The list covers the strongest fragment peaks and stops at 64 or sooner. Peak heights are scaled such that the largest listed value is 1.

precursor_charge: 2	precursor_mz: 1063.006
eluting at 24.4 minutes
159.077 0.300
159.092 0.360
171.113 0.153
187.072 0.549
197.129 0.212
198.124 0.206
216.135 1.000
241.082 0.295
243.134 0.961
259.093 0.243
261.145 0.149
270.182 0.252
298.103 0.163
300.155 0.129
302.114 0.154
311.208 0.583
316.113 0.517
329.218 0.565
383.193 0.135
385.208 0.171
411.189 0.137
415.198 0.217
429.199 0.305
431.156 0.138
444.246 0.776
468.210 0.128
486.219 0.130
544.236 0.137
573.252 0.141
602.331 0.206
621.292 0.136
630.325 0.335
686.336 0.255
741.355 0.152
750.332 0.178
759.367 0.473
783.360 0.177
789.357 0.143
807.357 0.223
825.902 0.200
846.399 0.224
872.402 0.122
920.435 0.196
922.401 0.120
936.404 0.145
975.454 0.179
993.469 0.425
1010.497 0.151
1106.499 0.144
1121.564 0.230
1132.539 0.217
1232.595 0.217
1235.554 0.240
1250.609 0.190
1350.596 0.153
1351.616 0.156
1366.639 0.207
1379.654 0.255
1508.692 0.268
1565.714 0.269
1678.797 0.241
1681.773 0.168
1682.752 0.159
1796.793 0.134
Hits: {"SKLDWESFKEEEGIGEEL": "almost certain"}
Explained intensity: 75% | Species: Homo sapiens | Order taken from the database: S1-K2, G15-E16, E17-L18
Assignments:
| m/z | ion |
|---|---|
| 159.077 | int(EG-CO) |
| 159.092 | imm. W |
| 171.113 | int(GI) |
| 187.072 | int(EG) |
| 198.124 | b2-H2O |
| 216.135 | b2 |
| 241.082 | int(EE-H2O) |
| 243.134 | y2-H2O |
| 259.093 | int(EE) |
| 261.145 | y2 |
| 298.103 | int(EEG-H2O) |
| 300.155 | int(EGI) |
| 302.114 | int(DW) |
| 311.208 | b3-H2O |
| 316.113 | int(EEG) |
| 329.218 | b3 |
| 415.198 | int(LDW) |
| 429.199 | y4-H2O |
| 431.156 | int(DWE) |
| 444.246 | b4 |
| 602.331 | a5 |
| 630.325 | b5 |
| 741.355 | b6-H2O |
| 759.367 | b6 |
| 783.360 | b13++ |
| 846.399 | b7 |
| 975.454 | b8-H2O |
| 993.469 | b8 |
| 1121.564 | b9 |
| 1132.539 | y10 |
| 1232.595 | b10-H2O |
| 1250.609 | b10 |
| 1366.639 | y12 |
| 1379.654 | b11 |
| 1508.692 | b12 |
| 1565.714 | b13 |
| 1678.797 | b14 |
| 1681.773 | y14 |
| 1796.793 | y15 |

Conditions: The biological source of the sample is Homo sapiens. The sample: method: trypsin digestion; ptm analysed: phosphorylation. Ions fragmented via HCD.